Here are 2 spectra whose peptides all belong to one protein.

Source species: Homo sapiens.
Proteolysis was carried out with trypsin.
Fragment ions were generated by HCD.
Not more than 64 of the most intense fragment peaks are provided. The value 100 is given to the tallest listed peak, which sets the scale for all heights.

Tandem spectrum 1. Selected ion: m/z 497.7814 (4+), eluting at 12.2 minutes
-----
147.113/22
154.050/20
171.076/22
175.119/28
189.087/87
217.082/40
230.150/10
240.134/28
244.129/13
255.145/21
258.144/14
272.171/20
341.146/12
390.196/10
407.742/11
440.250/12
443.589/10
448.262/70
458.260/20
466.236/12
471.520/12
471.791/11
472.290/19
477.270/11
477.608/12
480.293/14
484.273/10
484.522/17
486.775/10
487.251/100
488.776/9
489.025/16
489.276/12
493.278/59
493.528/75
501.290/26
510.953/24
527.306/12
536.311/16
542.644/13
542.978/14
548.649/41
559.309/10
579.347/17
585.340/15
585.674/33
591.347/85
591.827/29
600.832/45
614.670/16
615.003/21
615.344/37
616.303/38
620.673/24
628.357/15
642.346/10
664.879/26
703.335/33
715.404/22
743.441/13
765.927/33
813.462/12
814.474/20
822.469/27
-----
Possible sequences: {"SEKLTTKEEKAKKPNEK": "99%"}
Annotated peaks: 147.11 y(1), 189.09 a(2), 217.08 b(2), 230.15 int(TK), 244.13 y(4)^2, 258.14 y(2)-18, 341.15 int(PNE), 390.20 y(3), 407.74 y(7)^2, 440.25 b(4)-18, 443.59 y(11)^3, 458.26 b(4), 471.79 y(8)^2, 477.27 y(12)^3, 477.61 y(12)^3 M+1, 487.25 y(4), 493.28 p-18^4, 493.53 p-17^4, 501.29 b(13)^3, 510.95 y(13)^3, 527.31 y(9)-18^2, 536.31 y(9)^2, 548.65 y(14)^3, 559.31 b(5), 591.35 y(15)^3, 591.83 y(10)-18^2, 600.83 y(10)^2, 614.67 b(16)^3, 615.00 b(16)^3 M+1, 615.34 y(5), 642.35 b(6)-18, 664.88 y(11)^2, 715.40 y(12)^2, 743.44 y(6), 765.93 y(13)^2, 813.46 y(14)-18^2, 814.47 y(7), 822.47 y(14)^2

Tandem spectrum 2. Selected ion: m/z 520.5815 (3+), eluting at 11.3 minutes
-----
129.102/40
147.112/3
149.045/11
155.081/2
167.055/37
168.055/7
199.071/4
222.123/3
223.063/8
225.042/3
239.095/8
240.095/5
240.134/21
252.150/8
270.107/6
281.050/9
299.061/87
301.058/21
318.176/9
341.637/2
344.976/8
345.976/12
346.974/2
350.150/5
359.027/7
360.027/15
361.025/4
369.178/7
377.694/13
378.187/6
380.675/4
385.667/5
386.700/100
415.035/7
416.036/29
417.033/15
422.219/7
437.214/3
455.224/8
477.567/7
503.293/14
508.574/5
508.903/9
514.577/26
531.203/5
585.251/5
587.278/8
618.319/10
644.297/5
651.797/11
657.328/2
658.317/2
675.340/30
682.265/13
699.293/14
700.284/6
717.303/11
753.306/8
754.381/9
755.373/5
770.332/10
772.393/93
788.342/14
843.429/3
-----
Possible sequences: {"EKESENAPGDGKGNK": "99%"}
Annotated peaks: 129.10 y(1)-18, 147.11 y(1), 155.08 int(PG), 240.13 b(2)-18, 252.15 y(5)^2, 270.11 int(PGD), 318.18 y(3), 350.15 b(6)-18^2, 369.18 b(3)-18, 377.69 y(8)-18^2, 378.19 y(8)-17^2, 385.67 b(7)-18^2, 386.70 y(8)^2, 422.22 y(9)^2, 455.22 int(PGDGK), 477.57 y(14)^3, 503.29 y(5), 514.58 p-18^3, 585.25 b(5)-18, 587.28 y(12)^2, 618.32 y(6), 651.80 y(13)^2, 657.33 y(7)-18, 658.32 y(7)-17, 675.34 y(7), 699.29 b(6)-18, 700.28 b(6)-17, 717.30 b(6), 754.38 y(8)-18, 755.37 y(8)-17, 770.33 b(7)-18, 772.39 y(8), 788.34 b(7), 843.43 y(9)

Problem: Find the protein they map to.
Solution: E3 ubiquitin-protein ligase RBBP6 (RBBP6, Q7Z6E9).